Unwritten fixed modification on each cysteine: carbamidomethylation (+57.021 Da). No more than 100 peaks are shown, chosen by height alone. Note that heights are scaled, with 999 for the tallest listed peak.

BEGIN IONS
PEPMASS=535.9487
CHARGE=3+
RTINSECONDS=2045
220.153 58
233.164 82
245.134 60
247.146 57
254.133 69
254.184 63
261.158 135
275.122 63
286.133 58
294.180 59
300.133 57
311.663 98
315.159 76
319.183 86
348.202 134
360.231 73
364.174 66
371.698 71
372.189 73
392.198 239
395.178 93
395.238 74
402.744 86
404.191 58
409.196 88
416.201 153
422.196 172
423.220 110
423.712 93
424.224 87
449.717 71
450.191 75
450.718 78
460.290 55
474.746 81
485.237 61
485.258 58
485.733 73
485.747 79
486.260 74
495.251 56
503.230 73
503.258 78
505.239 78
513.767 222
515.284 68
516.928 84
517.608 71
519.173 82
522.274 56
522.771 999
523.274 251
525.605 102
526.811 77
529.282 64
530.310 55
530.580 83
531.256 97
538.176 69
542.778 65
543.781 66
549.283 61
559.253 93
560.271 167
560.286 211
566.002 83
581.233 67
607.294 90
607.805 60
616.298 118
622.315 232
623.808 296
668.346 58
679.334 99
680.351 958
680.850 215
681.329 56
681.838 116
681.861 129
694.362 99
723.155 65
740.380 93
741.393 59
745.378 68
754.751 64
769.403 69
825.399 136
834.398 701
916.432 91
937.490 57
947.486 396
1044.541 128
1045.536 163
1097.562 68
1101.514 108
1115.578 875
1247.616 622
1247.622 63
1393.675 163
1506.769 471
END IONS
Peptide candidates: {"VFLMAPIHHHFEK": "almost certain"}
Elemental formula: C77H112N20O16S
Calculated monoisotopic mass: 1604.8286 Da
Intensity explained: 52%
From protein: Phospho-N-acetylmuramoyl-pentapeptide-transferase (mraY, B8H097)
Precursor neutral mass: 1604.824 Da
Residues the ladder does not order: F11-K13
Ion assignments: 245.134 int(LM), 247.146 b2, 348.202 int(PIH), 360.231 b3, 392.198 int(FLM), 409.196 y6-NH3++, 422.196 int(HHF), 423.220 y3, 513.767 y8-H2O++, 522.771 y8++, 523.274 y8++ iso1, 549.283 y9-H2O++, 559.253 int(HHHF), 560.286 y4, 623.808 y10++, 679.334 y5-H2O, 680.351 y11++, 680.850 y11++ iso1, 745.378 y12-NH3++, 834.398 y6, 947.486 y7, 1044.541 y8, 1045.536 y8 iso1, 1097.562 y9-H2O, 1115.578 y9, 1506.769 y12

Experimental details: The sample was obtained from Caulobacter vibrioides NA1000. Experimental condition: strain: NA1000; material: whole cells. enzyme=trypsin. The mass spectrometer was timsTOF Pro.